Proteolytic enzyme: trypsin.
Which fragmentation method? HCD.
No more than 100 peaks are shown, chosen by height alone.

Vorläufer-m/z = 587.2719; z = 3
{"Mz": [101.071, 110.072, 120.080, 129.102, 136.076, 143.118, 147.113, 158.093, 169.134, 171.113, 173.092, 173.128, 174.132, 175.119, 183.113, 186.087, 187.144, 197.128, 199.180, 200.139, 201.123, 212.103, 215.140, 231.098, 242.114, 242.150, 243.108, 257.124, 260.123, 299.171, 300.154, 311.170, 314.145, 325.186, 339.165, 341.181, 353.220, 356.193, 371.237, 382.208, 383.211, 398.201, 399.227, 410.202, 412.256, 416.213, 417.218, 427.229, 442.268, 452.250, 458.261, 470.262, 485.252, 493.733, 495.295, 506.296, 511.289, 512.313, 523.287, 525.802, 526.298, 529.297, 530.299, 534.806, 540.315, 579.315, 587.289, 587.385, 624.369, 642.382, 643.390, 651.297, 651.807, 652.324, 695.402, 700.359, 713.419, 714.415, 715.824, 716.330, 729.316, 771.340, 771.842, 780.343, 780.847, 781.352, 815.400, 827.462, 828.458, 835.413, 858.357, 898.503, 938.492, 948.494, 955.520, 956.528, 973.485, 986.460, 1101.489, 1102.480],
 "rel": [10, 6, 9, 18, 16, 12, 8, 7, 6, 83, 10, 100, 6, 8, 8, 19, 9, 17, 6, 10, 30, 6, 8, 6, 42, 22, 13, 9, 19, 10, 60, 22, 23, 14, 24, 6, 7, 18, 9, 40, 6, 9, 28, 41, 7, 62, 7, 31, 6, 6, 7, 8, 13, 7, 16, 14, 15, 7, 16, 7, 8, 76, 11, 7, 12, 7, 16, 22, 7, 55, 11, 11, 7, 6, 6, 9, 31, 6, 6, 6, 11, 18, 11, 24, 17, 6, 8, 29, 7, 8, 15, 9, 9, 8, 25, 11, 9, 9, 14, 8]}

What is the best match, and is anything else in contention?
* TVEESLDKEEDYFR | very strong, 99%

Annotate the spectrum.
ion	m/z
y1	175.119
y3	485.252
y5	729.316
y6	858.357
y7	986.460
y7²⁺	493.733
y8	1101.489
y10²⁺	651.297
y11²⁺	715.824
y12²⁺	780.343
b2	201.123
y1-NH3	158.093
y12-H2O²⁺	771.340
b2-H2O	183.113
a2	173.128
immonium F	120.080
immonium Y	136.076
a2+i	174.132
y11²⁺+i	716.330
y12-H2O²⁺+i	771.842
y12²⁺+i	780.847
y12²⁺+2i	781.352

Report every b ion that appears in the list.
b2.

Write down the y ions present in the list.
y1, y3, y5, y6, y7, y8, y10, y11 and y12.

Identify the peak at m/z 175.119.
Peak at m/z 175.119, assigned y1: the last residue (R), charge 1+.